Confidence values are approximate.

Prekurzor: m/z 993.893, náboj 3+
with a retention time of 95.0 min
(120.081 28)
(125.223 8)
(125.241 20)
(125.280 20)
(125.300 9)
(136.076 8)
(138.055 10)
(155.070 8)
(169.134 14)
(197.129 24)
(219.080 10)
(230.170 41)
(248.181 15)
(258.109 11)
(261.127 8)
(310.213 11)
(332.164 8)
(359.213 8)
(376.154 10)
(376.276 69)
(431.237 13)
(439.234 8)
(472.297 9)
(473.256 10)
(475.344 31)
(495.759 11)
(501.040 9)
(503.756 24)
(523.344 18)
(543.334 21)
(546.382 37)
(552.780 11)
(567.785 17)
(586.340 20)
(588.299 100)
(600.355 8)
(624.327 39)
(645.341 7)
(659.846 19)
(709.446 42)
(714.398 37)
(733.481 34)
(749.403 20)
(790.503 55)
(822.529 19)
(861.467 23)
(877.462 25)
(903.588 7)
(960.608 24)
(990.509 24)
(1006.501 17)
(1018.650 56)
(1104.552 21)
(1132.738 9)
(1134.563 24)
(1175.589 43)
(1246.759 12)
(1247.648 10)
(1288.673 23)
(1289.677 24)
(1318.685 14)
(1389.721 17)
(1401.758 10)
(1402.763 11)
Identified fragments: {"imm F": 120.081, "imm Y": 136.076, "tag ion": 230.170, "y1": 376.276, "y7-NH3^2": 472.297, "b2": 473.256, "y2": 523.344, "b3": 586.340, "y4": 733.481, "b4": 749.403, "y5": 790.503, "b5": 877.462, "y6": 903.588, "y7": 960.608, "b6": 1006.501, "b7": 1134.563, "b8": 1247.648, "b9": 1318.685, "b10": 1389.721}
Rank 1: (tmt)-QDIYQEQLAAILEFQGLGPLFK(tmt)
Confidence in the match: 99%
Modified residues: a TMT 6/10/11-plex tag on the N-terminus and a TMT 6/10/11-plex tag on K22
Molecular formula: C134[13C]8H221N29[15N]2O38
Share of listed intensity explained: 33%
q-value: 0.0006
Order not fixed by the main ion series: Q1-D2, I11-Q15, P19-L20
Likely co-fragmented peptide: (tmt)-ELAGNFENAILAM(ox)LDLPVIYAVK(tmt) (3+, m/z 993.56): y2 475.344, b3 543.334, y3 546.382, b4 600.355, y4 709.446, b5 714.398, y5 822.529, b6 861.467, b7 990.509, y7 1018.650, b8 1104.552, b9 1175.589, y9 1246.759, b10 1288.673, b11 1401.758

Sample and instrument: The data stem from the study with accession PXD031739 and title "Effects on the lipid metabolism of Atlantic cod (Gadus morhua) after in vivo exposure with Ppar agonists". Source species: Gadus morhua. Liver lysed in urea, trypsin digested, TMT 10-plex labelled, high-pH reversed-phase fractionated into 8 fractions, 2-hour nano-LC gradient, Q Exactive HF. Sample details: material: liver. Protease for the digest: trypsin. The experiment used HCD for fragmentation.